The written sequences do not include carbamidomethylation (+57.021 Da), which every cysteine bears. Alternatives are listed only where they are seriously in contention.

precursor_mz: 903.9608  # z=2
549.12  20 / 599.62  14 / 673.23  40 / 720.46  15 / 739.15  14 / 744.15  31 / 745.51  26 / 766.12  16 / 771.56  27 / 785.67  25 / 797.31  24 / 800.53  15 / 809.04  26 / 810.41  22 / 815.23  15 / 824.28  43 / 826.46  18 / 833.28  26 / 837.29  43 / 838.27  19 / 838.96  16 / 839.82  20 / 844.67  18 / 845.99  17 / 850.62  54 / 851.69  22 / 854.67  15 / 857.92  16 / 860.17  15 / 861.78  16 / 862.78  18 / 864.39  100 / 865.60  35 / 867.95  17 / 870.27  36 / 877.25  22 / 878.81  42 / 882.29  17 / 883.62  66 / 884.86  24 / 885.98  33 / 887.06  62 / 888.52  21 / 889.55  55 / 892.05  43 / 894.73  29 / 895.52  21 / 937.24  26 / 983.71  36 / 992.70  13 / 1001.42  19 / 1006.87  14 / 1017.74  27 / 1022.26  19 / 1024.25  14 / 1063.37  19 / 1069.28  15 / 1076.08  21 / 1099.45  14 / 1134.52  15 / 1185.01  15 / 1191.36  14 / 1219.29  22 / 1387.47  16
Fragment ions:
- 673.23: y7
- 744.15: y8
- 1001.42: y11
- 1063.37: b10
- 1134.52: b11
- 888.52: b8-NH3
Putative peptide: AAQLCYVVSAAGDALAAR, good, 90%
Modified residues: only the fixed ones
Mass error: -1.3 ppm
Matched intensity: 9%
Cleavages seen: 3 of 17
Measured neutral mass: 1805.907 Da
Residues whose order the peaks leave open: A1-V7, V8-A10, G12-R18

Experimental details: Sample: Pieris rapae rapae. Sample details: health: wild-caught adult male. The enzyme used for digestion was trypsin. Precursors were fragmented using CID; instrument: Orbitrap Fusion Lumos. Fragments were measured at unit resolution, so match them within 0.5 m/z.